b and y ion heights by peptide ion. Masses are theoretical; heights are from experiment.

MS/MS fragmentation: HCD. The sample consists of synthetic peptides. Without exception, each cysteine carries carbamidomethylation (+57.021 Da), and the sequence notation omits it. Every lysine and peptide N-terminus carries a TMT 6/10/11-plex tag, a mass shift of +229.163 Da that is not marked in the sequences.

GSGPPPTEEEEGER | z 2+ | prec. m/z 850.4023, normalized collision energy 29
(175.119, 69) "y1"
(287.192, 13) "b1"
(361.183, 81) "y3"
(374.224, 36) "b2"
(431.245, 100) "b3"
(490.226, 54) "y4"
(528.298, 31) "b4"
(619.268, 35) "y5"
(748.311, 38) "y6"
(823.451, 8) "b7"
(952.494, 62) "b8"
(1075.454, 11) "y9"
(1081.536, 32) "b9"
(1172.507, 29) "y10"
(1210.579, 55) "b10"
(1269.559, 60) "y11"
(1326.581, 43) "y12"
(1339.621, 73) "b11"
(1396.643, 9) "b12"
(1413.613, 16) "y13"
(1525.686, 54) "b13"

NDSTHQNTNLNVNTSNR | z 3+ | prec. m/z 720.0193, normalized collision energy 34
(175.119, 12) "y1"
(289.162, 5) "y2"
(376.194, 12) "y3"
(392.693, 33) "b5²⁺"
(456.722, 100) "b6²⁺"
(459.240, 16) "b2"
(477.242, 9) "y4"
(513.744, 68) "b7²⁺"
(546.272, 12) "b3"
(564.268, 35) "b8²⁺"
(591.284, 40) "y5"
(621.289, 56) "b9²⁺"
(647.320, 57) "b4"
(677.831, 40) "b10²⁺"
(687.840, 13) "y12²⁺"
(690.353, 24) "y6"
(734.853, 22) "b11²⁺"
(756.369, 18) "y13²⁺"
(784.379, 59) "b5"
(804.396, 67) "y7"
(841.408, 6) "b13²⁺"
(912.437, 9) "b6"
(917.480, 36) "y8"
(1031.523, 42) "y9"
(1132.571, 31) "y10"
(1246.613, 37) "y11"
(1374.672, 7) "y12"

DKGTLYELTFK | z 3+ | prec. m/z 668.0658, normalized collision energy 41
(345.197, 42) "b1"
(351.731, 7) "b2²⁺"
(376.276, 87) "y1"
(380.242, 13) "b3²⁺"
(430.766, 79) "b4²⁺"
(487.308, 71) "b5²⁺"
(523.344, 71) "y2"
(568.839, 60) "b6²⁺"
(624.392, 79) "y3"
(633.361, 100) "b7²⁺"
(689.903, 23) "b8²⁺"
(702.455, 5) "b2"
(737.476, 43) "y4"
(740.427, 6) "b9²⁺"
(759.477, 6) "b3"
(813.961, 1) "b10²⁺"
(829.500, 9) "y10²⁺"
(860.524, 17) "b4"
(866.518, 23) "y5"
(973.608, 14) "b5"
(1029.582, 17) "y6"
(1136.672, 10) "b6"
(1142.666, 4) "y7"
(1265.714, 17) "b7"
(1300.735, 4) "y9"
(1378.798, 4) "b8"
(1479.846, 2) "b9"

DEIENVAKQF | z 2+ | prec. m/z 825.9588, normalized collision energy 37
(294.145, 2) "y2"
(345.197, 47) "b1"
(474.240, 79) "b2"
(587.324, 36) "b3"
(651.403, 39) "y3"
(679.390, 47) "b8²⁺"
(716.366, 54) "b4"
(722.440, 54) "y4"
(743.419, 27) "b9²⁺"
(821.508, 19) "y5"
(830.409, 100) "b5"
(929.478, 60) "b6"
(935.551, 27) "y6"
(1000.515, 47) "b7"
(1064.594, 25) "y7"
(1177.678, 15) "y8"
(1306.720, 11) "y9"